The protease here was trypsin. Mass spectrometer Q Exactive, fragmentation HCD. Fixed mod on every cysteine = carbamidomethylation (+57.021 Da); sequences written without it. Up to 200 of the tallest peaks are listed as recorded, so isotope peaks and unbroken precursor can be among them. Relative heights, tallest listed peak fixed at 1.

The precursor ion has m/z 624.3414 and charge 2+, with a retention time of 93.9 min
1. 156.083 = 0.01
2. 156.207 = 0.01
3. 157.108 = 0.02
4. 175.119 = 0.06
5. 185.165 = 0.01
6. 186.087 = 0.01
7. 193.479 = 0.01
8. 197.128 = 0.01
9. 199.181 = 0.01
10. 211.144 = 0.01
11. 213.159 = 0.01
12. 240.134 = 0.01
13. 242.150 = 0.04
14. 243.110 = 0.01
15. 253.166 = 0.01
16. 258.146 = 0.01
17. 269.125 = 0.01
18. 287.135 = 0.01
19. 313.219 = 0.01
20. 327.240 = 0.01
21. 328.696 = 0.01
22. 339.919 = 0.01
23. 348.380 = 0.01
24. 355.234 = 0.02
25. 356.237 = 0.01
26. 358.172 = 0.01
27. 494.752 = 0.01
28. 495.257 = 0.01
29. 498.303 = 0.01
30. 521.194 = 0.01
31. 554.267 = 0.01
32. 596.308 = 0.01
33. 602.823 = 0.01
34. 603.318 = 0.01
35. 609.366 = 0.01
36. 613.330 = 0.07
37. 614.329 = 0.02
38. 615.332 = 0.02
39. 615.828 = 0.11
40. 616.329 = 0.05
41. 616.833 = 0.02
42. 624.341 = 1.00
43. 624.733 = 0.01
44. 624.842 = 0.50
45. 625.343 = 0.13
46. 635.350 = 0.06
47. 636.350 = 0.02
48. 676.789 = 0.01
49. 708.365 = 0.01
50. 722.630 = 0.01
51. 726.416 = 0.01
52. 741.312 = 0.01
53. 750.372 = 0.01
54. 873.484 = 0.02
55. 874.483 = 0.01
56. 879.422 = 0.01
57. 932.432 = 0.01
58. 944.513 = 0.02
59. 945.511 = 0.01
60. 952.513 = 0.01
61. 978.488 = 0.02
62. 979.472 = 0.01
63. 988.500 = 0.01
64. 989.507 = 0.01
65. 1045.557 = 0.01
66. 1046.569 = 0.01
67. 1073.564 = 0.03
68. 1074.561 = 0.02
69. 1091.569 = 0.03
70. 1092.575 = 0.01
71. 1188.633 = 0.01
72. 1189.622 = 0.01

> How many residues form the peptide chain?
The peptide is 10 residues long.

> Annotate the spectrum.
175.12 [y1 +R] | 635.35 [y5] | 750.37 [y6 +D] | 879.42 [y7 +E] | 978.49 [y8 +V] | 1091.57 [y9 +L] | 498.30 [b4] | 613.33 [b5 +D] | 726.42 [b6 +L] | 873.48 [b7 +F] | 944.51 [b8 +A] | 1073.56 [b9 +E] | 157.11 [y1-H2O] | 287.14 [y2-NH3] | 358.17 [y3-NH3] | 253.17 [b2-NH3] | 596.31 [b5-NH3] | 615.33 [prec-H2O++] | 615.83 [prec-NH3++] | 624.34 [prec++] | 185.17 [internal LV-CO] | 213.16 [internal LV] | 614.33 [b5 isotope] | 616.33 [prec-NH3++ isotope] | 616.83 [prec-NH3++ 2nd isotope] | 624.84 [prec++ isotope] | 625.34 [prec++ 2nd isotope] | 636.35 [y5 isotope] | 874.48 [b7 isotope] | 945.51 [b8 isotope] | 1074.56 [b9 isotope] | 1092.58 [y9 isotope]

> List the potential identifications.
RLVEDLFAER (near certain, 99%)